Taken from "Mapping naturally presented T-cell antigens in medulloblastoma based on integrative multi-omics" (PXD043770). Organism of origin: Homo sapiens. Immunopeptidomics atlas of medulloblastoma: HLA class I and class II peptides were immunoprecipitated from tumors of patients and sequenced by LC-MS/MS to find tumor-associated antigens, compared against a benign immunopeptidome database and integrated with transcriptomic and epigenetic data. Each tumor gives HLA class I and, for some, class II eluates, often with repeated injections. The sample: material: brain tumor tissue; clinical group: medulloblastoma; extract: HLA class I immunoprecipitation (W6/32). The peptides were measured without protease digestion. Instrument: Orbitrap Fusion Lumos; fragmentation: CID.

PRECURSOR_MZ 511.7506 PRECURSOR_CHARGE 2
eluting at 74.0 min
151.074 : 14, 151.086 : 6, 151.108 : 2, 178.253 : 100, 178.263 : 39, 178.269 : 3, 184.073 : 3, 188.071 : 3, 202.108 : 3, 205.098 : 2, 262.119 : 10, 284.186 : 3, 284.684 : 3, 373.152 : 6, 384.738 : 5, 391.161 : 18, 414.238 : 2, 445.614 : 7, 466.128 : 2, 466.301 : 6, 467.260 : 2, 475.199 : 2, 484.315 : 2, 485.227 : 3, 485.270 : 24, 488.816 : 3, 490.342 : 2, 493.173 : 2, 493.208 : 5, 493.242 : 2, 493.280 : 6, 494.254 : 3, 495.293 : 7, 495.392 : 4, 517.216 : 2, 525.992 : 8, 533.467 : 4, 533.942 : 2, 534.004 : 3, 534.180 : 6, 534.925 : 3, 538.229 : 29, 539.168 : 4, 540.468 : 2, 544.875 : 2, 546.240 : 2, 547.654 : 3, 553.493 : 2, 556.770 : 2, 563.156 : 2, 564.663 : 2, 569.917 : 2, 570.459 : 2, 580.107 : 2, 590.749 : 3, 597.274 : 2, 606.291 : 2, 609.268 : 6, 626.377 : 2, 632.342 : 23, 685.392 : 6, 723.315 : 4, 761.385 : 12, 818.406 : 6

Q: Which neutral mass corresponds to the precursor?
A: 1021.487 Da, the result of (m/z minus 1.00728) times 2.

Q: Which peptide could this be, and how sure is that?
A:
- TVVNAFEGW: secure

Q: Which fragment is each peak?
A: y4 538.229, b5 485.270, b6 632.342, y3 391.161, b7 761.385, y2 262.119, y5 609.268, b8 818.406, y3-H2O 373.152, y6 723.315, y1 205.098, b5-H2O 467.260, b4 414.238

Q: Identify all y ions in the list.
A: y1, y2, y3, y4, y5 and y6.

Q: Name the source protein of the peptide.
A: ATP-dependent DNA/RNA helicase DHX36 (DHX36, Q9H2U1), residues 758 to 766.